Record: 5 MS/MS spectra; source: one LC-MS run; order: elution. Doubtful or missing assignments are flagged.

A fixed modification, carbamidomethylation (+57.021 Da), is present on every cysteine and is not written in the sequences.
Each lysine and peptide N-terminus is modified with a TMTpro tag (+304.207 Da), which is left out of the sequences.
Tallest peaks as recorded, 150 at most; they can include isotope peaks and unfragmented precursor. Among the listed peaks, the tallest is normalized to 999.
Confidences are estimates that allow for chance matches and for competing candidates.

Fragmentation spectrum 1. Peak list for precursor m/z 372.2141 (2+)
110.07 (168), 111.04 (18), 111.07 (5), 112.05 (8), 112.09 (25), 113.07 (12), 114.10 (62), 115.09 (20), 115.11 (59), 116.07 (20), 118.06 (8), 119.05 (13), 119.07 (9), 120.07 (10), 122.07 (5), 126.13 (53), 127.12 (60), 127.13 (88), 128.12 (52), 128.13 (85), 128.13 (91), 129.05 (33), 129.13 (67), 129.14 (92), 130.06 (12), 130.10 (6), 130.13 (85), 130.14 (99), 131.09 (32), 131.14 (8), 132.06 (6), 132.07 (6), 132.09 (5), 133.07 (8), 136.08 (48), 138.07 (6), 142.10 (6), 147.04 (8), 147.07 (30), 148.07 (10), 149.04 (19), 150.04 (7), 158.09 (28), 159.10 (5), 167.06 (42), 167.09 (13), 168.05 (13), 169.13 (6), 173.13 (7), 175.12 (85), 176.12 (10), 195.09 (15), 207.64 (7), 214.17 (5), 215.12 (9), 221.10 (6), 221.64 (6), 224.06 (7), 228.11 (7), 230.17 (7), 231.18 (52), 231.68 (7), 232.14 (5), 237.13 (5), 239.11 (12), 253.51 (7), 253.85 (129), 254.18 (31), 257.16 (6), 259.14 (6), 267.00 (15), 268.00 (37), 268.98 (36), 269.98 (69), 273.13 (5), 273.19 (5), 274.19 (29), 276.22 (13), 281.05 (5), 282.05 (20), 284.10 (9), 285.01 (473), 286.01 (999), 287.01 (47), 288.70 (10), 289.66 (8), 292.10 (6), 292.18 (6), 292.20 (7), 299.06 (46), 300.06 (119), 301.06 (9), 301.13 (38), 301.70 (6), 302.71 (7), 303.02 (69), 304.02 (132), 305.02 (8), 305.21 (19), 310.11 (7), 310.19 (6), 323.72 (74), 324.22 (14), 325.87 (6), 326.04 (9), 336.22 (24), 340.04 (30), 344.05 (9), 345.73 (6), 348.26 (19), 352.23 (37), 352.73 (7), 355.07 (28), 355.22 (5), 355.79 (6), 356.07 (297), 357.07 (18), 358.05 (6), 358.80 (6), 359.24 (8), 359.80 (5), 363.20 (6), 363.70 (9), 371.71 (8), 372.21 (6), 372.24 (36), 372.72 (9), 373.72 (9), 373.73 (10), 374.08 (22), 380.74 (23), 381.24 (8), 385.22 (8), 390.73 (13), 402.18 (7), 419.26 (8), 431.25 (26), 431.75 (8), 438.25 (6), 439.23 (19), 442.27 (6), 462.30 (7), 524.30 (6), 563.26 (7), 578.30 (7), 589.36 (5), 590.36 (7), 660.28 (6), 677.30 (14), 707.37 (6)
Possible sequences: unidentified

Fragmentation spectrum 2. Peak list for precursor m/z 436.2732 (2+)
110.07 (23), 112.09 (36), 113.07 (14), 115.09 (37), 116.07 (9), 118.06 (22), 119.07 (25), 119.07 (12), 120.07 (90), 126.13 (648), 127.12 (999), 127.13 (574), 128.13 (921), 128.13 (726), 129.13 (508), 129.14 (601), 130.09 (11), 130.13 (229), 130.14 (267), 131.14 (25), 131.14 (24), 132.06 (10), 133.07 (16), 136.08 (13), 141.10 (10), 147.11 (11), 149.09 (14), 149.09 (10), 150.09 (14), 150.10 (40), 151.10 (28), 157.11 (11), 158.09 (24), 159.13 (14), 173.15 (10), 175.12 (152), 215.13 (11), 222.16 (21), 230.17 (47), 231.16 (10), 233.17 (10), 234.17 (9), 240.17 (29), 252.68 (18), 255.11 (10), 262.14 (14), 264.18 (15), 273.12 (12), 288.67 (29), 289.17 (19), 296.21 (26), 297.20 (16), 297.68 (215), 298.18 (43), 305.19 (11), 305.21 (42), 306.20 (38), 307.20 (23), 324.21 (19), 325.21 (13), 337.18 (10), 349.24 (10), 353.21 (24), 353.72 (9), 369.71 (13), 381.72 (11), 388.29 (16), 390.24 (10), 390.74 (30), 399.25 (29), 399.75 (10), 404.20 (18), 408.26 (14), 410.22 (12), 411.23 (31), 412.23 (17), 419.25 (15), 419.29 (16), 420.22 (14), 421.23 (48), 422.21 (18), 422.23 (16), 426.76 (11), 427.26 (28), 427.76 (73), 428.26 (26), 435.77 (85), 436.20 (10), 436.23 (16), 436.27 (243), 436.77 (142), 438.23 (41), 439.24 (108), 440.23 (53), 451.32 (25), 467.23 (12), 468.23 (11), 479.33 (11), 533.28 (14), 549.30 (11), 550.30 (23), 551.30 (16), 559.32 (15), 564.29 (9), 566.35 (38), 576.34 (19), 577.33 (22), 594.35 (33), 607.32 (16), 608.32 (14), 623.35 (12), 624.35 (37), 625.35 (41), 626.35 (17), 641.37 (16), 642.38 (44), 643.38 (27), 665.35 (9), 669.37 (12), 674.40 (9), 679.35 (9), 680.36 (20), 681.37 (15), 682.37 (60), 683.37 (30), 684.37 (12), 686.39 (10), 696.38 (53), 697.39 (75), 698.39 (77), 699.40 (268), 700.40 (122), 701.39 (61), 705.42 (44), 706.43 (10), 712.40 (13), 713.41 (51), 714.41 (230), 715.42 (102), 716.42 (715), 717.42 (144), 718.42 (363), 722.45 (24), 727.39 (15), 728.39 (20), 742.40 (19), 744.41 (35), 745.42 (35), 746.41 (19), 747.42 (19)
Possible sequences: unassigned

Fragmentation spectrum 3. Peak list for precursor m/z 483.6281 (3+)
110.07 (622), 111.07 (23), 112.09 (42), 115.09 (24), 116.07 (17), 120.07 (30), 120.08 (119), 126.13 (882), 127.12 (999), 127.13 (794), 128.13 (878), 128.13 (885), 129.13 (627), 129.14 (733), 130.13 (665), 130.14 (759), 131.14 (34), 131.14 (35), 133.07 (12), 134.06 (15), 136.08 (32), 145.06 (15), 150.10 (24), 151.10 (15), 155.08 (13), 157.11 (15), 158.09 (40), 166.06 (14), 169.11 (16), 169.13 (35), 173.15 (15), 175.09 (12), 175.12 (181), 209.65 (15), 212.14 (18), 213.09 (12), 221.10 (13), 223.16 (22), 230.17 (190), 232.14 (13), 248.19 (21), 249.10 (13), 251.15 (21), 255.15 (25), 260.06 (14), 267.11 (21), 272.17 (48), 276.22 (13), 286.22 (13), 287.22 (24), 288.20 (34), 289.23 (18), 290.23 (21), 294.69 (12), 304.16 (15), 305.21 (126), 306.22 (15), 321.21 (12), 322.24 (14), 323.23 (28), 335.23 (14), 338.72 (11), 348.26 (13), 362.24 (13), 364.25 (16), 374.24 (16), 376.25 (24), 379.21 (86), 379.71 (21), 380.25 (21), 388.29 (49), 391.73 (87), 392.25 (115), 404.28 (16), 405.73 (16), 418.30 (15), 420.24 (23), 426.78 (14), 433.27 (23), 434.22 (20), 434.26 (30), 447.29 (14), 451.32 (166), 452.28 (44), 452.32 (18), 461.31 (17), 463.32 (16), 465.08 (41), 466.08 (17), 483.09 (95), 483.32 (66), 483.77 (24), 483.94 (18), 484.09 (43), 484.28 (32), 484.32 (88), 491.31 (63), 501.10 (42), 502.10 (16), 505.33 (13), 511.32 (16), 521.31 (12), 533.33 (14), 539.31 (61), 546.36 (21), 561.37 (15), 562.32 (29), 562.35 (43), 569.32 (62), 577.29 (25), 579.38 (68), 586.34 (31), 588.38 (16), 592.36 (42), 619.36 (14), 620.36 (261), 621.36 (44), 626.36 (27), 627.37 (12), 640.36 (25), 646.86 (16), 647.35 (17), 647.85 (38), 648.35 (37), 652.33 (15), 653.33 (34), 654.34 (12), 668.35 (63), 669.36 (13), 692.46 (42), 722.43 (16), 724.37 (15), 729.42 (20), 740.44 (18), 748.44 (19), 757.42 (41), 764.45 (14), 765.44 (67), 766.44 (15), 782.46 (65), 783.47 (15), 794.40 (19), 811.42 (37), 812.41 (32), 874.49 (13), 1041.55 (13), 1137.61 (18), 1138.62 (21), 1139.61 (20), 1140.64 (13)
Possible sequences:
1. SVEHLQK: good, 90%
Molecular formula: C52[13C]14H111N13[15N]4O18; Theoretical neutral mass: 1447.8644 Da; Intensity explained: 73%; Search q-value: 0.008
Fragment ions: {"110.07": "H immonium", "111.07": "H immonium M+1", "126.13": "reporter ion", "127.12": "reporter ion", "127.13": "reporter ion", "128.13": "reporter ion", "128.13": "reporter ion", "129.13": "reporter ion", "129.14": "reporter ion", "130.13": "reporter ion", "130.14": "reporter ion", "131.14": "reporter ion", "131.14": "reporter ion", "305.21": "whole tag", "306.22": "whole tag M+1", "364.25": "a1", "379.21": "b4^2", "379.71": "b4^2 M+1", "392.25": "b1", "451.32": "y1", "452.32": "y1 M+1", "463.32": "a2", "491.31": "b2", "561.37": "y2-18", "562.35": "y2-17", "579.38": "y2", "592.36": "a3", "620.36": "b3", "621.36": "b3 M+1", "692.46": "y3", "729.42": "a4", "757.42": "b4"}

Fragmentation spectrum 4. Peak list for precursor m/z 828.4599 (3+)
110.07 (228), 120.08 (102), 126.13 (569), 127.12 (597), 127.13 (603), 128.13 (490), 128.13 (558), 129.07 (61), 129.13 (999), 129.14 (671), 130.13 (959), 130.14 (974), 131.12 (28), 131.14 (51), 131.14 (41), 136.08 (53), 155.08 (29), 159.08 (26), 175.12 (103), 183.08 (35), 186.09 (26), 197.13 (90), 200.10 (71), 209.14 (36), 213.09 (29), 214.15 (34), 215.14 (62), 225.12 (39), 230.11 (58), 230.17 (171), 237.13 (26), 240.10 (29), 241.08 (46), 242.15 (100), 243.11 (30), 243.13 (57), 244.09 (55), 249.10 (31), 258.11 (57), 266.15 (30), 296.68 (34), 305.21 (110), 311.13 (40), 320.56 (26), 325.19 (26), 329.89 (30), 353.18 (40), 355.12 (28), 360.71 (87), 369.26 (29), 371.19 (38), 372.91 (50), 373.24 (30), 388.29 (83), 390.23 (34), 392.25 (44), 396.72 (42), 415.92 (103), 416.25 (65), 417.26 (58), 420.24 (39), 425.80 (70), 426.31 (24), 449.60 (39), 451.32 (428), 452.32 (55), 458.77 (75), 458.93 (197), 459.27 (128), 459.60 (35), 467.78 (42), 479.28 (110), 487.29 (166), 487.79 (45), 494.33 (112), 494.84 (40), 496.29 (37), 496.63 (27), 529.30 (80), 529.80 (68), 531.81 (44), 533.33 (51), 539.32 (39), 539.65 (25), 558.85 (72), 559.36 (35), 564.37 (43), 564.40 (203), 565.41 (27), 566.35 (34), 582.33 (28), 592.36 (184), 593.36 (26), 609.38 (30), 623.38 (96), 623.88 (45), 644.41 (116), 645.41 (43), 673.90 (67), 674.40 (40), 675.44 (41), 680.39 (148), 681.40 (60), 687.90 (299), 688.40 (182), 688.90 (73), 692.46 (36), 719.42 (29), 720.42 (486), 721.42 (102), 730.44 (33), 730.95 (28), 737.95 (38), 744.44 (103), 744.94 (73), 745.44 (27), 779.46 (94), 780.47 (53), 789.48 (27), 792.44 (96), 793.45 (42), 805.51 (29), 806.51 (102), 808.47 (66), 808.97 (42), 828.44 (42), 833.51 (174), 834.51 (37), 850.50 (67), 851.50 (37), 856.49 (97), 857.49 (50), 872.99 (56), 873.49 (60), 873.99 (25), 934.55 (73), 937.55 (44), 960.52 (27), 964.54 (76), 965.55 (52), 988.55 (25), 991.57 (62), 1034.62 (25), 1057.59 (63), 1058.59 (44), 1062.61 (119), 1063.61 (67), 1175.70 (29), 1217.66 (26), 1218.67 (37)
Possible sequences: no reliable match

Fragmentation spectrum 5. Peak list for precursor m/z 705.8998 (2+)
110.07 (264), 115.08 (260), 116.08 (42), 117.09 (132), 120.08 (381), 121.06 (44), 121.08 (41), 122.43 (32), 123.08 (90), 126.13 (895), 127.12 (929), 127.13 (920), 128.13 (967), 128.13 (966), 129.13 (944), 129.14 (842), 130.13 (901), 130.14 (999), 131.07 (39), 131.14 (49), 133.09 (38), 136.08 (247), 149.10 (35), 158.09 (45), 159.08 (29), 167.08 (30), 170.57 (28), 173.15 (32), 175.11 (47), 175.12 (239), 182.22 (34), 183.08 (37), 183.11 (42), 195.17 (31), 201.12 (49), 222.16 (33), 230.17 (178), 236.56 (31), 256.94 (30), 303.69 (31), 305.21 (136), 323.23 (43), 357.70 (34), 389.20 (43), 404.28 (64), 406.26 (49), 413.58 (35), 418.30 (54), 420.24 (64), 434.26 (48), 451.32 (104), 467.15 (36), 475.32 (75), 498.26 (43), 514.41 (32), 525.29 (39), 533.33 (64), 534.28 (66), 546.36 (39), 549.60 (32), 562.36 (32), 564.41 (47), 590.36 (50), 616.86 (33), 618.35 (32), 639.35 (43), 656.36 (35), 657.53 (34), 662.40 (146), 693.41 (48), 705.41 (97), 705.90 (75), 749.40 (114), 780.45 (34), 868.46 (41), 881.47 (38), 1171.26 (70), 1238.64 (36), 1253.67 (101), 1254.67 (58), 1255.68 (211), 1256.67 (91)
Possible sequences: unidentified

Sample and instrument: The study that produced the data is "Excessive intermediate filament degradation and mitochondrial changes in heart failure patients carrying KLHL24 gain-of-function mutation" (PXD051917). organism=Homo sapiens. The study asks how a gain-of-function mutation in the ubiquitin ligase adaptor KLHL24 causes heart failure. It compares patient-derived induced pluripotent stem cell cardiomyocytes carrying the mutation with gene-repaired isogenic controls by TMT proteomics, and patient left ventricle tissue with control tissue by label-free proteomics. Digestion: trypsin. The instrument was Orbitrap Exploris 480, and the fragmentation method was HCD.